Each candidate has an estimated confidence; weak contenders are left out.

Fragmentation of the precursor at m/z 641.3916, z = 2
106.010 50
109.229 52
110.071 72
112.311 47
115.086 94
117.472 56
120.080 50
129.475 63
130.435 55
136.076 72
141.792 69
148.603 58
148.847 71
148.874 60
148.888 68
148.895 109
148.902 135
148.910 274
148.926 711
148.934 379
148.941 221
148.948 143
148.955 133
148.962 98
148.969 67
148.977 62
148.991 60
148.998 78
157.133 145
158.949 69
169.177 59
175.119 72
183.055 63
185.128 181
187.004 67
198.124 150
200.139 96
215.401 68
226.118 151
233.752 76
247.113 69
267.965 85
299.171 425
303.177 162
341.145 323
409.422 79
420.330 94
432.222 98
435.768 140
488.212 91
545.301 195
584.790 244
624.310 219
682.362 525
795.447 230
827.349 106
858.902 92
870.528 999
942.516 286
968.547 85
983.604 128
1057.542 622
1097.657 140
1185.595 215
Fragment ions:
- 870.53: y8
- 435.77: y8^2
- 983.60: y9
- 1097.66: y10
- 185.13: b2
- 299.17: b3
- 157.13: a2
Best hit: IANLPELASLIK, highly likely
PTMs: none | Precursor mass error: -1.4 ppm | Explained intensity: 21% | Cleavages seen: 3 of 11 | Protein: Transcription-repair-coupling factor (mfd, A0A2A6EEI1) | Organism: Prevotella intermedia | Neutral mass: 1280.769 Da | Order taken from the database: I1-A2, P5-K12

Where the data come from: The sample was prepared from Prevotella intermedia ATCC 25611 = DSM 20706. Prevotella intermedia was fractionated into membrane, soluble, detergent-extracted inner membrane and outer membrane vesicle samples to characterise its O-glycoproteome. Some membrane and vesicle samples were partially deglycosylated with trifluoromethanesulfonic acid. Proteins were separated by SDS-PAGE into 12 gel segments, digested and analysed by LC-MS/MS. Sample details: strain: ATCC 25611. Proteolytic enzyme: trypsin. The measurements were made on Orbitrap Fusion Lumos.